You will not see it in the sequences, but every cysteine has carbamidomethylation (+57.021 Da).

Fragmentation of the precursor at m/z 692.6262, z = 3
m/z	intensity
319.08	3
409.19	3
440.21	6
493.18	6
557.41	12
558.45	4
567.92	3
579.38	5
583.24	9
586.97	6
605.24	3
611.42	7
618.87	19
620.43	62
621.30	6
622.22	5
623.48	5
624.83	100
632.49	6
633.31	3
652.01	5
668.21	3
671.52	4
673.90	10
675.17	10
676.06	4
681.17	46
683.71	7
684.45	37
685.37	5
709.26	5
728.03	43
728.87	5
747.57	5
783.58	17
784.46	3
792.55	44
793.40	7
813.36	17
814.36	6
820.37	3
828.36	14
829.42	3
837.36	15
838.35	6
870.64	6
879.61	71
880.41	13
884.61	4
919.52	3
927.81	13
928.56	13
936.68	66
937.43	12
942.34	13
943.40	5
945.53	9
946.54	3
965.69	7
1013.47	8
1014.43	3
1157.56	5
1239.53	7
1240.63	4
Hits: no peptide assigned

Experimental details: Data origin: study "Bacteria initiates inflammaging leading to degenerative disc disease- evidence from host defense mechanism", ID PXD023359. Species sampled: Homo sapiens. Sample conditions: clinical group: degenerated disc. Cleavage enzyme: trypsin. How were the spectra acquired? On LTQ Orbitrap Velos, using CID. Expect fragment mass errors of up to 0.5 m/z.